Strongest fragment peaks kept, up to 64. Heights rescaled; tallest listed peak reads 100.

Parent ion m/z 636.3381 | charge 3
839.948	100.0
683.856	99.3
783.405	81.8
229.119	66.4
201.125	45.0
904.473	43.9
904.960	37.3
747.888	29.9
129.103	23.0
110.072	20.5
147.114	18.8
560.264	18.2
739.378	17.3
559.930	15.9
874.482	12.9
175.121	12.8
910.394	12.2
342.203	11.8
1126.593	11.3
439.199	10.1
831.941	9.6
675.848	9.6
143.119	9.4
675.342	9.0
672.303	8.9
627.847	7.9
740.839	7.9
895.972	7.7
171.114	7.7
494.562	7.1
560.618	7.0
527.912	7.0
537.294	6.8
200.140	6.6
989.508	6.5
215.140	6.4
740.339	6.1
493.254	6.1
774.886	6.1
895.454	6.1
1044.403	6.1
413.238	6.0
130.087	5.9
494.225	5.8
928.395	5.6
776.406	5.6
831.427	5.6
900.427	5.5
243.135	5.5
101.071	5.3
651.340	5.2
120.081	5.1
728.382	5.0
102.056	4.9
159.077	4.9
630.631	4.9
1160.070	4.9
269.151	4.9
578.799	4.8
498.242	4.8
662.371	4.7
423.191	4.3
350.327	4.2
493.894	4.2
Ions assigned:
* 175.121 = y1 +R
* 537.294 = y4 +PHQ
* 269.151 = y4 2+
* 651.340 = y5 +N
* 683.856 = y11 2+
* 747.888 = y12 2+ +Q
* 783.405 = y13 2+ +A
* 839.948 = y14 2+ +L
* 904.473 = y15 2+ +E
* 229.119 = b2 +VE
* 342.203 = b3 +L
* 413.238 = b4 +A
* 675.342 = y11-NH3 2+
* 739.378 = y12-NH3 2+
* 774.886 = y13-NH3 2+
* 831.427 = y14-NH3 2+
* 895.454 = y15-H2O 2+
* 201.125 = a2
* 215.140 = int. EL-CO
* 243.135 = int. EL
* 101.071 = Imm-Q
* 102.056 = Imm-E
* 110.072 = Imm-H
* 675.848 = y11-NH3 2+ iso1
Rank 1: VELAQPLRYGENPHQR, near certain, 99%
Modifications: none; Chemical formula: C83H131N27O25; Calculated mass: 1905.9809 Da; Error: +6.0 ppm; Intensity explained: 63%; Cleavages seen: 8 of 15; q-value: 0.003; Cleavage: one end was not made by the enzyme; Stretches of unproven order: P6-E11, P13-Q15

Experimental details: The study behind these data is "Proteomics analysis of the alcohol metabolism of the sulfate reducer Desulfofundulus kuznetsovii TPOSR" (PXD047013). Organism(s): Desulfofundulus sp. TPOSR. The sample: strain: TPOSR (DSM 110707); genome: GCF_011393055.1; material: cells; treatment: methanol (20 mM) as electron donor; time: mid-exponential phase. Proteolytic enzyme: trypsin. Instrument: Orbitrap Exploris 480, HCD.